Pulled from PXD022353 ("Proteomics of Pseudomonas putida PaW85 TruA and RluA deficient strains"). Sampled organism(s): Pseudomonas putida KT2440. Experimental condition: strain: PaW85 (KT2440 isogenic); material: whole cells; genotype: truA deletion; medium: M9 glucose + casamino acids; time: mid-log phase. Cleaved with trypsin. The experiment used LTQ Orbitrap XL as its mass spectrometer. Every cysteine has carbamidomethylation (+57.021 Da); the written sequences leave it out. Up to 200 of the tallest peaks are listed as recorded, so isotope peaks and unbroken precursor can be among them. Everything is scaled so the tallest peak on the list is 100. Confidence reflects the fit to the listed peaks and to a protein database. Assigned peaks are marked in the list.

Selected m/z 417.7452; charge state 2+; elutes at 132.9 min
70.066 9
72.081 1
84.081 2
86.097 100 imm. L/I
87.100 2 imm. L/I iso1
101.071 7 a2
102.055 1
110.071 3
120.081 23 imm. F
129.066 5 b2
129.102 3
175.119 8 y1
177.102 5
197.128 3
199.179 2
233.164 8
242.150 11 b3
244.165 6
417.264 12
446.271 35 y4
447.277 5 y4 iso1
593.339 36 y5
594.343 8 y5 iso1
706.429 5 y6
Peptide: GALFGLTR
Estimated confidence: 0.98
Other candidates: -
Modified residues: none | Molecular formula: C38H63N11O10 | Calculated mass: 833.4759 Da | Precursor error: -0.1 ppm | Backbone bonds with an ion: 4 of 7 | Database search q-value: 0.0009 | Protein: Glycerol kinase (glpK, Q88NX8) | Residues: 360-367 | Species: Pseudomonas putida | Order not shown by the fragments: G1-A2, G5-T7